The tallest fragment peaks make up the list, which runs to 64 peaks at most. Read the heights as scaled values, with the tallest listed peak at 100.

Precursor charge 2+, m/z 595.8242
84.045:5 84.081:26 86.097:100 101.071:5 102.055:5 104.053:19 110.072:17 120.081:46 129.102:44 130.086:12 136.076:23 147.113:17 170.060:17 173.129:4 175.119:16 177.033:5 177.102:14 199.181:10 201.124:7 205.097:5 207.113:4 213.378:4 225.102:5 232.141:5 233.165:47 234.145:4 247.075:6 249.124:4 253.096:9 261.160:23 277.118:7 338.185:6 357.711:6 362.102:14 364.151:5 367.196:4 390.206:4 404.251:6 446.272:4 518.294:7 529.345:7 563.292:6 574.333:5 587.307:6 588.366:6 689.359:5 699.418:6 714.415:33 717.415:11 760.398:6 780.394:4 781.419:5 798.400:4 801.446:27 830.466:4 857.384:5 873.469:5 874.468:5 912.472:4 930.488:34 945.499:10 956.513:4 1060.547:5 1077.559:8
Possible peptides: {"LEQLELFGNK": "65%", "IFEQLGENIK": "15%"}
More than one sequence is compatible with the scan.
Measured neutral mass: 1189.634 Da
Identified fragments for the first candidate: 84.045 immonium E-18, 84.081 immonium K-17, 86.097 immonium L/I, 101.071 immonium Q, 102.055 immonium E, 120.081 immonium F, 129.102 y1-18, 130.086 y1-17, 147.113 y1, 261.160 y2, 587.307 prec-17^2, 689.359 y6-18, 873.469 b7, 874.468 b7+i, 912.472 b8-18, 930.488 b8, 1077.559 y9

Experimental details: Derived from Maribacter sp. MAR_2009_72. Conditions of this sample: strain: MAR_2009_72 (DSM 29384); material: cells; medium: HaHa_100V with 0.3 g/L casamino acids; treatment: galactose; dose: 2 g/L; time: harvest at OD600 0.25. Digestion: trypsin. Fragment spectra were generated by HCD and measured on Q Exactive HF.